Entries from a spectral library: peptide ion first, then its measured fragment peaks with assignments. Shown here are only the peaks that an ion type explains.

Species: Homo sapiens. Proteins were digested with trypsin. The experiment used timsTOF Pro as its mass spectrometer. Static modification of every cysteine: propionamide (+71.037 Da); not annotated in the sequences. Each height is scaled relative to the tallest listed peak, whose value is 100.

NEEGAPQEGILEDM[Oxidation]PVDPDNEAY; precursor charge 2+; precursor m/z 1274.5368
355.159 5 PQE internal
412.147 5 b(4)-H2O
430.156 8 b(4)
456.173 16 PDNE internal
473.199 8 a(5)
483.186 5 b(5)-H2O
496.210 10 y(4)
501.197 51 b(5)
527.211 8 PDNEA internal
708.286 100 y(6)
726.303 17 b(7)
806.297 6 y(7)-NH3
823.310 79 y(7)
855.344 26 b(8)
912.374 15 b(9)
1007.443 7 b(10)-H2O
1019.432 49 y(9)
1025.455 34 b(10)
1138.533 27 b(11)
1148.474 8 y(10)-H2O
1166.471 18 y(10)
1265.530 5 precursor-H2O++
1267.576 17 b(12)
1382.593 8 b(13)
1523.631 8 y(13)
1529.641 10 b(14)
1693.738 7 y(15)
Probability: 99%

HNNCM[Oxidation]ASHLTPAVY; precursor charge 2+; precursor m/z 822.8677
268.165 24 PAV internal
281.153 9 y(2)
449.240 100 y(4)
491.686 23 b(8)++
548.227 29 b(9)++
550.289 23 y(5)
589.749 16 b(10)-H2O++
598.750 45 b(10)++
647.283 19 b(11)++
682.797 60 b(12)++
683.295 66 b(12)++ isotope
687.242 7 b(5)
723.825 13 b(13)-NH3++
732.336 49 b(13)++
790.870 49 precursor-CH4SO++
813.855 33 precursor-H2O++
814.367 28 precursor-NH3++
982.357 19 b(8)
1095.438 17 b(9)
1132.504 7 b(10)-CH4SO
1179.471 16 b(10)-NH3
1196.493 38 b(10)
1197.492 39 b(10) isotope
Probability: 98%